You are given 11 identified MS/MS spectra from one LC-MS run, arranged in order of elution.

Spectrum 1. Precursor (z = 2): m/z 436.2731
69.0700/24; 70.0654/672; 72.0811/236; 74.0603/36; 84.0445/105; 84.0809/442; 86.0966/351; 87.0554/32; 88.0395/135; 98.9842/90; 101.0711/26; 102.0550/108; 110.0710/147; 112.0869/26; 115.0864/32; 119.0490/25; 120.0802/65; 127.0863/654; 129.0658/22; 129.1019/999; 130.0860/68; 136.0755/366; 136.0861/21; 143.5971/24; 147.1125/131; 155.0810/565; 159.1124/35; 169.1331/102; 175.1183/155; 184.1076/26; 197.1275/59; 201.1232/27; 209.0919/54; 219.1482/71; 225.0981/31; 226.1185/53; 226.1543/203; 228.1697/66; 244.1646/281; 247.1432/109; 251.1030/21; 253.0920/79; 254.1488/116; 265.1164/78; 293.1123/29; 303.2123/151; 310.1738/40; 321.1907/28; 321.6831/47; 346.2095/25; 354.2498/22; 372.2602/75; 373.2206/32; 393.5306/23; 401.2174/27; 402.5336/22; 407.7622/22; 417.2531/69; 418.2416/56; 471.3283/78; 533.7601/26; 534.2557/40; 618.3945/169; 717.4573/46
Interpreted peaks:
129.10,y1-H2O
70.07,imm P
127.09,a2
155.08,b2
84.08,imm K-NH3
244.16,y2
72.08,imm V
226.15,a3
618.39,y5
147.11,y1
254.15,b3
247.14,internal VF
169.13,internal PV-CO
471.33,y4
372.26,y3
219.15,internal VF-CO
130.09,y1-NH3
228.17,internal VK
120.08,imm F
197.13,internal PV
717.46,y6
373.22,a4
401.22,b4
346.21,internal VFV
407.76,y7²⁺
354.25,y3-H2O
Top candidate: GPVFVKPK - near certain
Formula: C43H70N10O9

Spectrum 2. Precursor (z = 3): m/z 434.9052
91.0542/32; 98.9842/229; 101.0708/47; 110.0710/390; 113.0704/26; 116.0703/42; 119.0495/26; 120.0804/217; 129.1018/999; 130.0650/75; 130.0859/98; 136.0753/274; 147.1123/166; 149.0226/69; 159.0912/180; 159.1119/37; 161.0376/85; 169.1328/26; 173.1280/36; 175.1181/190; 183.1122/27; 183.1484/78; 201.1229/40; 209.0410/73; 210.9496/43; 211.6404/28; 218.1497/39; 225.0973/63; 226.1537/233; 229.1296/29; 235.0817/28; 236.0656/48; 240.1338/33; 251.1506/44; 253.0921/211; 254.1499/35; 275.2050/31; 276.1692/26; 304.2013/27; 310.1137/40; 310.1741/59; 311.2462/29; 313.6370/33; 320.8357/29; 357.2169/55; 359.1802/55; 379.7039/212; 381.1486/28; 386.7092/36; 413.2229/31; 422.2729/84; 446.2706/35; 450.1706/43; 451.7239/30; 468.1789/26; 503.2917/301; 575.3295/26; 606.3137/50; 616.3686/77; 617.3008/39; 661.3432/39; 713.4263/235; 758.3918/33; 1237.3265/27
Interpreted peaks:
503.29,y5
713.43,y7
175.12,y1
616.37,y6
209.04,a2
357.22,y7²⁺
446.27,y4
229.13,y2-NH3
Top candidate: SC[+45.9877]KPKPIGSLAR - very likely
Source protein: C-1-tetrahydrofolate synthase, cytoplasmic (MTHFD1, A0A8C0QKM5) | Protein positions: 395-406

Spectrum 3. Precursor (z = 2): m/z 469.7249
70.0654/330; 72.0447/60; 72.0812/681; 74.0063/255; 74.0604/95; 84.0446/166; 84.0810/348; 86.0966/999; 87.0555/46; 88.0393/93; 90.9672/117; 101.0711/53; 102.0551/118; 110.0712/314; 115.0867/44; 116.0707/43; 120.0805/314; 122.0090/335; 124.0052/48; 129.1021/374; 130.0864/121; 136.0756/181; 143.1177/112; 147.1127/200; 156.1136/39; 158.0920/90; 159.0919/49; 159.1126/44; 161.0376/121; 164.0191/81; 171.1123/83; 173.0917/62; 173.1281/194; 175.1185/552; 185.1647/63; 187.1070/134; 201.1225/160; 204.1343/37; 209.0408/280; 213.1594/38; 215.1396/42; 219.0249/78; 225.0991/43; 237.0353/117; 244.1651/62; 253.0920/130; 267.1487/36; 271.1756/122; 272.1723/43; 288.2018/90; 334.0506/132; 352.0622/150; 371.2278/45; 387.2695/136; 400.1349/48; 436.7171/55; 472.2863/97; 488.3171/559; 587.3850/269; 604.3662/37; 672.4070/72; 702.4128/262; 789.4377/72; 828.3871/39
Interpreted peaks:
86.10,imm L/I
72.08,imm V
488.32,y4
175.12,y1
122.01,a1
209.04,a2
587.39,y5
702.41,y6
173.13,internal VT-CO
201.12,internal VT
352.06,b3
387.27,y3
334.05,b3-H2O
271.18,y2-NH3
237.04,b2
74.06,imm T
88.04,imm D
288.20,y2
158.09,y1-NH3
219.02,b2-H2O
789.44,y7
185.16,internal VI-CO
213.16,internal VI
Top candidate: C[+45.9877]SDVTVIR - very likely

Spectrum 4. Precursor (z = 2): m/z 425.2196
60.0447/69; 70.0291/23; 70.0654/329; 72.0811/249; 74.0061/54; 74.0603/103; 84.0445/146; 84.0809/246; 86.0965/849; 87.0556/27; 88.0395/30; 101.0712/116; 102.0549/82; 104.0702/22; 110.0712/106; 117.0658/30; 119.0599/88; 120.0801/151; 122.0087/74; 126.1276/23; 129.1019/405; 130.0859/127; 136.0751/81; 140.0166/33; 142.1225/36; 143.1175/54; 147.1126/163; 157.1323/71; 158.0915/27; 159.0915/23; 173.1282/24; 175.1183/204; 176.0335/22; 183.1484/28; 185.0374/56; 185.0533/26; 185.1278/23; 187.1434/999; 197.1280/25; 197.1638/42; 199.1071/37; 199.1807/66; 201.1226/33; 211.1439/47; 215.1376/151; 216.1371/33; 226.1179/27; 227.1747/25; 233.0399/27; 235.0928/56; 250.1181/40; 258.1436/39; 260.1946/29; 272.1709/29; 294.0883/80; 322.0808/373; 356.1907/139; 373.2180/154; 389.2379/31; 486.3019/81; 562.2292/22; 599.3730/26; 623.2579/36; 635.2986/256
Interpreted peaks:
187.14,a2
86.10,imm L/I
70.07,imm P
635.30,y5
175.12,y1
373.22,y3
215.14,b2
356.19,y3-NH3
74.06,a1
486.30,y4
211.14,internal LP
199.11,internal PT
183.15,internal LP-CO
158.09,y1-NH3
197.13,b2-H2O
Top candidate: TLC[+45.9877]LPTR - very likely

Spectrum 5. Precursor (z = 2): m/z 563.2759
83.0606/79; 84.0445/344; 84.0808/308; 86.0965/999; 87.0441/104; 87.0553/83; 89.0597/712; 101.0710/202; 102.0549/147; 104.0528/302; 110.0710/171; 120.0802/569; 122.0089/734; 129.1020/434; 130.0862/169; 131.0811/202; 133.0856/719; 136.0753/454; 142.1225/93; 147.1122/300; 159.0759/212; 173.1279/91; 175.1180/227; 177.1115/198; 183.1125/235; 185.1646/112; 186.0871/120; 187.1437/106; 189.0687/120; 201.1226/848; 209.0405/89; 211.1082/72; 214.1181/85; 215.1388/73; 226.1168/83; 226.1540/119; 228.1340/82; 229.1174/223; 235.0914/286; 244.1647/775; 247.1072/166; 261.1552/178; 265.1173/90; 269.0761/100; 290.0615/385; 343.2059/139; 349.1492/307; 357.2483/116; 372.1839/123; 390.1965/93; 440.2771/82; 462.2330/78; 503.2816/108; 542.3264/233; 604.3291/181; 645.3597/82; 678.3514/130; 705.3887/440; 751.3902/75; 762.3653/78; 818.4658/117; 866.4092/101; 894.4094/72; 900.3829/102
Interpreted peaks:
86.10,imm L/I
244.16,y2
136.08,imm Y
705.39,y6
129.10,y1-H2O
290.06,b3-H2O
84.04,imm Q-NH3
84.08,imm K-NH3
349.15,internal YGQ
147.11,y1
542.33,y5
159.08,b2
131.08,a2
101.07,imm Q
130.09,y1-NH3
226.15,y2-H2O
818.47,y7
357.25,y3
462.23,internal LYGQ
Top candidate: ASC[+45.9877]LYGQLPK - very likely

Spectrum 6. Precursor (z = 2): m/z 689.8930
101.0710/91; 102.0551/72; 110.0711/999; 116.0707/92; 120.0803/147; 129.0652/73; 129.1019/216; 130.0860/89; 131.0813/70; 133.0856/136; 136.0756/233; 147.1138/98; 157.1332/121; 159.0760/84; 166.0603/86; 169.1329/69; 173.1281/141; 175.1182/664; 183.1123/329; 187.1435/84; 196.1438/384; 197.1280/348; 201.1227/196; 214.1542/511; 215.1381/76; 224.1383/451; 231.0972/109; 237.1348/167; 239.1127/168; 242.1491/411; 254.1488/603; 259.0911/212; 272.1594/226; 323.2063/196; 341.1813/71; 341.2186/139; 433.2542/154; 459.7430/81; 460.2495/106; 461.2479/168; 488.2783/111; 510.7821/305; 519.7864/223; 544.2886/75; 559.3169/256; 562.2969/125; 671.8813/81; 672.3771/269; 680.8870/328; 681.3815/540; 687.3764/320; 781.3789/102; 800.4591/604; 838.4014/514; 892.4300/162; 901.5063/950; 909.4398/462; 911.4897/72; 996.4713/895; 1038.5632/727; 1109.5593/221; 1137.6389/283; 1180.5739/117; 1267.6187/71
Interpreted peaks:
110.07,imm H
901.51,y8
1038.56,y9
175.12,y1
800.46,y7
681.38,prec-NH3²⁺
214.15,a2
224.14,b2-H2O
242.15,b2
197.13,internal TL-H2O
680.89,prec-H2O²⁺
687.38,y6
510.78,y9-H2O²⁺
1137.64,y10
559.32,y5
519.79,y9²⁺
323.21,b3-H2O
239.11,internal HT
461.25,b4-NH3
237.13,internal VH
341.22,b3
562.30,b5-NH3
488.28,y4
101.07,a1
187.14,internal TL-CO
215.14,internal TL
102.06,imm E
Top candidate: QLVHTLQAALER - near certain
Formula: C60H103N19O18 | Source protein: Golgin A3 (GOLGA3, A0A8C0PBI3) | Protein positions: 1162-1173
Probable co-eluting peptide: LSALSAGSNEYLR (2+), giving b2 201.12, b3 272.16, y6 781.38, y7 838.40, y8 909.44, y9 996.47, y10 1109.56, y12 1267.62

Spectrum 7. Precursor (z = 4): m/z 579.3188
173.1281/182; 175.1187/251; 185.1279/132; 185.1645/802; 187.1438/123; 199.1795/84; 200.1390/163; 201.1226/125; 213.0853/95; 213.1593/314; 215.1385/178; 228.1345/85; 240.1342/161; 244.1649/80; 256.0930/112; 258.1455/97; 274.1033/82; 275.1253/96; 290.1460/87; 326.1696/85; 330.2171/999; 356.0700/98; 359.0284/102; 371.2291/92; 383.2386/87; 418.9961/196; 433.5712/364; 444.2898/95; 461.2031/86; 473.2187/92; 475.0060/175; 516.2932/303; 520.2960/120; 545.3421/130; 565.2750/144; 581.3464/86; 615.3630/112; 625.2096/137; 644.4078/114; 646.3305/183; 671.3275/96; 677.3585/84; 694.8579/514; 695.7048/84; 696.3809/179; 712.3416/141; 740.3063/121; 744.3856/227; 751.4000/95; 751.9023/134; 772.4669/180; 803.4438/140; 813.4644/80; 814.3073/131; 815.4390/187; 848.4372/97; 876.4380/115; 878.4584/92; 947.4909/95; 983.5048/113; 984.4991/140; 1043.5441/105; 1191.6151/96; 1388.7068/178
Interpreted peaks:
185.16,a2
694.86,y12²⁺
213.16,b2
744.39,y6
815.44,y7
646.33,y11²⁺
1388.71,y12
751.90,y13²⁺ isotope
520.30,y4
1043.54,y9
751.40,y13²⁺
371.23,internal LEK
383.24,y3
461.20,internal PTFD
813.46,b7
Top candidate: LVETLEKLPTFDLASHHHVK - very likely
Formula: C106H168N28O30 | Source protein: mitogen-activated protein kinase kinase kinase (MAP3K5, A0A8C0M897) | Protein positions: 325-344

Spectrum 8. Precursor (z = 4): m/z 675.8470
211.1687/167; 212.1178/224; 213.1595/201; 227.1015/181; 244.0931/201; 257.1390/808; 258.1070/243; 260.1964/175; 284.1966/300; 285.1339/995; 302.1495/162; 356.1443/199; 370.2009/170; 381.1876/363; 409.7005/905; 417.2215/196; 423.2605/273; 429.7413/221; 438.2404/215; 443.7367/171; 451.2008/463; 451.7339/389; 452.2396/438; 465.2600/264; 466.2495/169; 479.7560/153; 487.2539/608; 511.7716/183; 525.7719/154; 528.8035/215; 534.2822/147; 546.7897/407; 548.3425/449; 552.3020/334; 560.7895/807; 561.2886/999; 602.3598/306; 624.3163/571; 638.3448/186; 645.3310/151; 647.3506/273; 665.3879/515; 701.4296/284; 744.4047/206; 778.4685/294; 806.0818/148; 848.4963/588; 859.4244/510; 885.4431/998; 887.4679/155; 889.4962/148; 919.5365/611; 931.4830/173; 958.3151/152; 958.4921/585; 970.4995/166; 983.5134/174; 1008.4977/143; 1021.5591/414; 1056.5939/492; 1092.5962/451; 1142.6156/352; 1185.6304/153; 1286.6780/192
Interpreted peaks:
885.44,y15²⁺
285.13,b2
409.70,b7²⁺
257.14,a2
919.54,y8
487.25,internal FPLE
848.50,y7
624.32,b5
1056.59,y9
381.19,b6²⁺
602.36,y5
701.43,y6
647.35,internal PLEHGL
528.80,y9²⁺
356.14,internal PEE
1286.68,y11
931.48,b8
466.25,b8²⁺
970.50,y17²⁺
1185.63,y10
806.08,y21³⁺
Top candidate: HFPLEHGLPEEQTEHAFVNVLTR - very likely
Formula: C122H182N34O36

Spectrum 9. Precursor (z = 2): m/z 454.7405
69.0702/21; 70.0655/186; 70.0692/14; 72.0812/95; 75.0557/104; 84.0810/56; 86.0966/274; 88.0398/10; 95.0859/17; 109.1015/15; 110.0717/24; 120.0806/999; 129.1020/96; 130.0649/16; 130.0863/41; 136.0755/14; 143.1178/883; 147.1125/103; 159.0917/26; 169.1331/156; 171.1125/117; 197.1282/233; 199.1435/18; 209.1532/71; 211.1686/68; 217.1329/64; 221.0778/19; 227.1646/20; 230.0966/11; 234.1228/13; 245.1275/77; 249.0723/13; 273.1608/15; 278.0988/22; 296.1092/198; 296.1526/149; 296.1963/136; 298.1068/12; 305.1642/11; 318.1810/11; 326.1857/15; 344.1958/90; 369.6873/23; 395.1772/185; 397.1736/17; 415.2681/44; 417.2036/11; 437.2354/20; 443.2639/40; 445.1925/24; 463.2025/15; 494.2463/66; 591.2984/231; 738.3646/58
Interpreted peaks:
120.08,imm F
143.12,a2
86.10,imm L/I
197.13,internal PV
591.30,y5
296.11,y2
70.07,imm P
395.18,y3
169.13,internal PV-CO
296.15,y5²⁺
296.20,internal PVV
171.11,b2
147.11,y1
129.10,y1-H2O
72.08,imm V
344.20,internal FPV
245.13,internal FP
494.25,y4
217.13,internal FP-CO
738.36,y6
84.08,imm K-NH3
130.09,y1-NH3
443.26,internal FPVV
445.19,internal PVVC[+45.9877]
369.69,y6²⁺
278.10,y2-H2O
221.08,internal VC[+45.9877]-CO
199.14,internal VV
249.07,internal VC[+45.9877]
318.18,b3
Top candidate: GIFPVVC[+45.9877]K - very likely

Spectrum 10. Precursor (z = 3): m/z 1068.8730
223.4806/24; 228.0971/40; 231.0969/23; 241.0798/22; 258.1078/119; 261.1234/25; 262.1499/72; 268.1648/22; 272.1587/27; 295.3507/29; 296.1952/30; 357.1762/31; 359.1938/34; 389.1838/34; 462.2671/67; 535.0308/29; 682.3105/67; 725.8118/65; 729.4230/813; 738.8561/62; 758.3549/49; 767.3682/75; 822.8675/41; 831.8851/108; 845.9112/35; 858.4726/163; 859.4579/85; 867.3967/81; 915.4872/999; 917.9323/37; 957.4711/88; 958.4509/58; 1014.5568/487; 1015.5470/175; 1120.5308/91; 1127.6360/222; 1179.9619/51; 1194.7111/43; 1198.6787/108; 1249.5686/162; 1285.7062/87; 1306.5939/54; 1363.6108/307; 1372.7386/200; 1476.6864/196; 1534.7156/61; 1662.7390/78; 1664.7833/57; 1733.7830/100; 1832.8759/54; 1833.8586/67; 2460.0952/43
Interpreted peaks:
915.49,y9
729.42,y7
1014.56,y10
1363.61,b12
1127.64,y11
1372.74,y14
1476.69,b13
858.47,y8
1249.57,b10
258.11,internal GEA
1198.68,y12
831.89,b15²⁺
1733.78,b16
1120.53,b9
957.47,b8
1285.71,y13
867.40,b16²⁺
767.37,b14²⁺
262.15,y2
682.31,b12²⁺
462.27,y4
738.86,b13²⁺
1306.59,b11
1832.88,b17
758.35,b14-H2O²⁺
359.19,internal SSAL
357.18,internal EGGI
296.20,b3-H2O
272.16,internal SAL
268.16,internal PGI
Top candidate: IVTVEDHYYEGGIGEAVSSALVGEPGITVSR - near certain
Formula: C141H222N36O49 | Source protein: transketolase (TKT, A0A8P0P403) | Protein positions: 632-662

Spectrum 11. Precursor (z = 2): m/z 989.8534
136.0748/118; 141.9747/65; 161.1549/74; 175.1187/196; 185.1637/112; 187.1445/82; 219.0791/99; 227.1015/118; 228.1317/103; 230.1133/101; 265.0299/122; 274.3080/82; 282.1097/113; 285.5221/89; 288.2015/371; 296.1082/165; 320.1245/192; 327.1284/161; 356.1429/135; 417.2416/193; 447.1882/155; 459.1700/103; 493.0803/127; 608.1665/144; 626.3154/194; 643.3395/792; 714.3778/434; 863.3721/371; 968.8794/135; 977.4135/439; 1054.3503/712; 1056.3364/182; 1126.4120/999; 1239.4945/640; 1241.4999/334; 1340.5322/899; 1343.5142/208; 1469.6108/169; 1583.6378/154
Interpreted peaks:
1126.41,y9
1340.53,y11
643.34,y5
1239.49,y10
977.41,y8
714.38,y6
863.37,y7
288.20,y2
175.12,y1
626.32,y5-NH3
417.24,y3
1583.64,y14
356.14,internal PEE
493.08,b4-H2O
265.03,b2
227.10,internal PE
230.11,internal GAT
Top candidate: C[+45.9877]DMDGATLC[+45.9877]NC[+45.9877]APEELR - very likely
Source protein: ETS-related transcription factor Elf-3 (ELF3, A0A8C0LWK7) | Protein positions: 95-111

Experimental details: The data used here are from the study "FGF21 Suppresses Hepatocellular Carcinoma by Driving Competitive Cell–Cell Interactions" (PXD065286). The sample comes from Canis lupus familiaris. Conditions of this sample: strain: MDCK; material: cells; genotype: FLAG-tagged ASK1 stable expression with tetracycline-inducible Scrib shRNA; extract: biotin switch, anti-FLAG immunoprecipitation of ASK1, trypsin digest. Digestion enzyme: trypsin. Data were collected on Q Exactive.